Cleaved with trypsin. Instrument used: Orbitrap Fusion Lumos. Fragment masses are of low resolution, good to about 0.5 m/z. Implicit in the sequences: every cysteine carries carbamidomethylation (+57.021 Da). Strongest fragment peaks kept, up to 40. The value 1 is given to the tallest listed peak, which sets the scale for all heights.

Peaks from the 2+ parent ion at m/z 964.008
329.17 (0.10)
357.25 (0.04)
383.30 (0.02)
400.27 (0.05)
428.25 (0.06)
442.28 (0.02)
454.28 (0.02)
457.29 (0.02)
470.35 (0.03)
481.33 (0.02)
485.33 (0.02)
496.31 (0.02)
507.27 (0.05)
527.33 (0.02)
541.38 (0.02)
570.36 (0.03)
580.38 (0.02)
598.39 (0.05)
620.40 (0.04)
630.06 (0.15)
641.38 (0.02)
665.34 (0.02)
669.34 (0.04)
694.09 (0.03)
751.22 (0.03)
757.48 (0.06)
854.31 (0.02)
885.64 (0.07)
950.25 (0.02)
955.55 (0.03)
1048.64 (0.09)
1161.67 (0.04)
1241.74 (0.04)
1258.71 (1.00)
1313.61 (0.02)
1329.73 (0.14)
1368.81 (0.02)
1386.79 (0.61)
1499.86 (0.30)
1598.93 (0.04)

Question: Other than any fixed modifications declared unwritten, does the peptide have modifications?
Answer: None.

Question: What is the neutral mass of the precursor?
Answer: Taking the proton mass 1.00728 off the m/z and then multiplying by 2 gives 1926.001 Da.

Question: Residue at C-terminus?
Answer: Arginine, symbol R.

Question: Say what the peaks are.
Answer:
507.27 y5
620.40 y6 +L
757.48 y7 +H
885.64 y8 +Q
1048.64 y9 +Y
1161.67 y10 +L
1258.71 y11 +P
630.06 y11++
1329.73 y12 +A
1386.79 y13 +G
694.09 y13++
1499.86 y14 +L
1598.93 y15 +V
329.17 b4
428.25 b5 +V
541.38 b6 +L
598.39 b7 +G
669.34 b8 +A
1241.74 y11-NH3
1368.81 y13-H2O
580.38 b7-H2O
400.27 a5
570.36 a7
641.38 a8

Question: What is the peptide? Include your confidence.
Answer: AAADVLGAPLYQHLGGAFR [near certain]